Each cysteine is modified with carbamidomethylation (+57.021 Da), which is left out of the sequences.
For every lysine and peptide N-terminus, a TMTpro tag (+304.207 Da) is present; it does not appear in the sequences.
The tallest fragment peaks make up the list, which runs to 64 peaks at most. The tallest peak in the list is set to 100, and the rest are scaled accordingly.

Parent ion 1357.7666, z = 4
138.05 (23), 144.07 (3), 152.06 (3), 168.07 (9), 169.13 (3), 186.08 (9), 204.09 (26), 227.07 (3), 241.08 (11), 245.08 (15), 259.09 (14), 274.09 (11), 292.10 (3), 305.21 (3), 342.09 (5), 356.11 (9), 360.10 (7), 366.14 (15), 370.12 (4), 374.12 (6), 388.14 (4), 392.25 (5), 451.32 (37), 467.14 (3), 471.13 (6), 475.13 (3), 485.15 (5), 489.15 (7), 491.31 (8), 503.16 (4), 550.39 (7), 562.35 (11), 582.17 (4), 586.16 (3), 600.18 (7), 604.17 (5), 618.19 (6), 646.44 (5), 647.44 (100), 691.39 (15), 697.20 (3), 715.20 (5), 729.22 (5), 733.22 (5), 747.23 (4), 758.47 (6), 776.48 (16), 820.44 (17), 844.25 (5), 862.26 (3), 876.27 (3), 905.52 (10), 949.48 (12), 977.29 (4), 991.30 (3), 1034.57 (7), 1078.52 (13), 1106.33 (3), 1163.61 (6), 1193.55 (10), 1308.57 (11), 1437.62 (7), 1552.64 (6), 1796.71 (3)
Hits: {"SVAEEEEDDEDDEDEEEDEDEEDEEDDEDEDEEEEEEPVK": "90%"}
Modified residues: only the fixed ones; Theoretical neutral mass: 5427.0389 Da; Share of listed intensity explained: 68%; Bonds covered: 19 of 39; Source protein: Nucleolin (Ncl, P13383); Observed mass: 5427.037 Da; Residues the ladder does not order: D12-E13, D14-E33
Assigned peaks: 451.32 -> y1, 550.39 -> y2, 647.44 -> y3, 776.48 -> y4, 905.52 -> y5, 1034.57 -> y6, 1163.61 -> y7, 392.25 -> b1, 491.31 -> b2, 562.35 -> b3, 691.39 -> b4, 820.44 -> b5, 949.48 -> b6, 1078.52 -> b7, 1193.55 -> b8, 1308.57 -> b9, 1437.62 -> b10, 1552.64 -> b11, 1796.71 -> b13, 758.47 -> y4-H2O, 227.07 -> ED-H2O internal, 241.08 -> EE-H2O internal, 245.08 -> ED internal, 259.09 -> EE internal, 342.09 -> EDD-H2O internal, 356.11 -> EED-H2O internal, 360.10 -> EDD internal, 370.12 -> EEE-H2O internal, 374.12 -> EED internal, 388.14 -> EEE internal, 475.13 -> DDED internal, 489.15 -> EEDD internal, 503.16 -> EEED internal, 305.21 -> whole tag

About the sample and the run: Origin (species): Rattus norvegicus. The digesting enzyme was trypsin. What were the spectra measured on? Q Exactive HF.